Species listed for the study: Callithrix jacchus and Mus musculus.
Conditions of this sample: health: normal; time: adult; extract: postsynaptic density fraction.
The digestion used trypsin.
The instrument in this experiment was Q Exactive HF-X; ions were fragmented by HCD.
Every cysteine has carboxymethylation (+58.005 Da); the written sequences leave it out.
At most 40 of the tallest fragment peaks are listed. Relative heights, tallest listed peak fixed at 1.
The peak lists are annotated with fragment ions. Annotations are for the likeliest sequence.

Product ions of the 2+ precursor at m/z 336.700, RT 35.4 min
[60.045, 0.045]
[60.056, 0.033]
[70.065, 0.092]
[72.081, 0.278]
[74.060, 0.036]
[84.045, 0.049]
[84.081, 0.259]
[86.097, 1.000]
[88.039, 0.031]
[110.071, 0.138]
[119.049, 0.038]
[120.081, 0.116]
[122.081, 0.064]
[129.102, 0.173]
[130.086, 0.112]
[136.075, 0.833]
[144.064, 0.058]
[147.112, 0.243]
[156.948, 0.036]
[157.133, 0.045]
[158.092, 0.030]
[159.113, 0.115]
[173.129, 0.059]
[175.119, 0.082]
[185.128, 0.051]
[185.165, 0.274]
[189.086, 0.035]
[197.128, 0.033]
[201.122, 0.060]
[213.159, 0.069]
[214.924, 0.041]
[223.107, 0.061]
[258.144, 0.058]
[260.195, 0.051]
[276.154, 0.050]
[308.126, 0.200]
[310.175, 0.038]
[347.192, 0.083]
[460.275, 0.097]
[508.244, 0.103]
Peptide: not identified
Precursor neutral mass: 671.385 Da